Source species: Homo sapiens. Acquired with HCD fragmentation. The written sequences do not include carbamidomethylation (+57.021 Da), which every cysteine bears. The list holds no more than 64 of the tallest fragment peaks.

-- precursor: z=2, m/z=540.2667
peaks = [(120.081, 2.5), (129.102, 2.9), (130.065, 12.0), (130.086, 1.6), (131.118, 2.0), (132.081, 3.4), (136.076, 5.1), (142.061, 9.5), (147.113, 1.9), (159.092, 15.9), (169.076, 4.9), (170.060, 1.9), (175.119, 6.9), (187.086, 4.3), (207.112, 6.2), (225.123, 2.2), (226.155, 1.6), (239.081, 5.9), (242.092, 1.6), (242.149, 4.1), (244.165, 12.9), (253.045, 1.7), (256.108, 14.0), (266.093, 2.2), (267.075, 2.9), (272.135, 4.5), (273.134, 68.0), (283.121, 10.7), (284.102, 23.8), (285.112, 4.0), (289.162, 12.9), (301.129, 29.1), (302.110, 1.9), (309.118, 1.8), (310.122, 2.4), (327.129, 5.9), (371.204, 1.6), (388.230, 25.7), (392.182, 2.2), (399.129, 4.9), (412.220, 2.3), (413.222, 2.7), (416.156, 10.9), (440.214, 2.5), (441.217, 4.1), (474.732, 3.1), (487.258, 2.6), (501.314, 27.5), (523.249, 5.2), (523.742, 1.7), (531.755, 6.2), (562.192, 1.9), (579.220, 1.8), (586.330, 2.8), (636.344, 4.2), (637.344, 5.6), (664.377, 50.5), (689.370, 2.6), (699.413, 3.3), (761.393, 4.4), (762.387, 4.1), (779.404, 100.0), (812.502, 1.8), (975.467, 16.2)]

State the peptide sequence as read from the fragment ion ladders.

The neutral mass calculated from the precursor m/z 540.2667 and charge 2+ is 1078.519 Da.

y-ion series, C-terminus onward, starting at 19.018 (water plus a proton):
y1 175.119: +156.101 = R
y2 289.162: +114.043 = N
y3 388.230: +99.068 = V
y4 501.314: +113.084 = L/I
y5 664.377: +163.063 = Y
y6 779.404: +115.027 = D
From the last y ion to the whole peptide (MH+): 300.12 = tentatively H + Y, or N + W, order unknown

b-ion ladder, read starting at the N-terminus, from a single proton (1.007):
b2 301.129: +300.122 = tentatively H + Y, or N + W, order unknown
b3 416.156: +115.027 = D
b4 579.220: +163.064 = Y

These steps get as far as <300.122>DYLVNR, leaving the gaps open. Mass does not tell L from I, so L stands for either.

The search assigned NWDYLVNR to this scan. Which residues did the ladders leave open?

NW weighs 300.122, for the gap of 300.122.
Its calculated mass is 1078.520 Da, and the precursor gives 1078.519.

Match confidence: 0.99
Explained peaks: 779.404 (y6), 273.134 (a2), 664.377 (y5), 301.129 (b2), 501.314 (y4), 388.230 (y3), 284.102 (b2-17), 159.092 (immonium W), 289.162 (y2), 416.156 (b3), 283.121 (b2-18), 175.119 (y1), 531.755 (precursor-17(2+)), 136.076 (immonium Y), 399.129 (b3-17), 272.135 (y2-17), 761.393 (y6-18), 474.732 (y7-17(2+)), 392.182 (DYL internal), 562.192 (b4-17), 579.220 (b4), 371.204 (y3-17)